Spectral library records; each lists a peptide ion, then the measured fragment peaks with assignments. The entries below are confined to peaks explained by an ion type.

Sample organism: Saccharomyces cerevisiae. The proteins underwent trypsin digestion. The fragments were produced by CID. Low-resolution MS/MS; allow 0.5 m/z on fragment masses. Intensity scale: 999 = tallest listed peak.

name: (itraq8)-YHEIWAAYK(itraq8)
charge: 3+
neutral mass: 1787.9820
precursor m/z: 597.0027
367.8 125 "b3^2"; 424.2 278 "b4^2"; 451.2 685 "y1"; 452.4 82 "y1 isotope"; 517.4 350 "b5^2"; 552.9 999 "b6^2"
588.4 595 "b7^2"; 591.1 232 "prec-18^3"; 614.3 442 "y2"; 615.3 160 "y2 isotope"; 661.4 404 "y8^2"; 670.2 295 "b8^2"
685.3 199 "y3"; 756.4 101 "y4"; 942.6 93 "y5"
$$$$
Conf.: 99%

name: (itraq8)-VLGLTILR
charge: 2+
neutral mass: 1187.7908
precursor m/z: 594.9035
175.1 95 "y1"; 271.1 108 "y2-17"; 376.2 226 "a1"; 404.2 706 "b1"; 517.2 265 "b2"; 585.8 273 "prec-18^2"
672.2 371 "y6"; 687.4 245 "b4"; 785.5 999 "y7"; 788.4 186 "b5"; 883.4 187 "b6-18"; 901.5 196 "b6"
1014.6 344 "b7"
$$$$
Conf.: 99%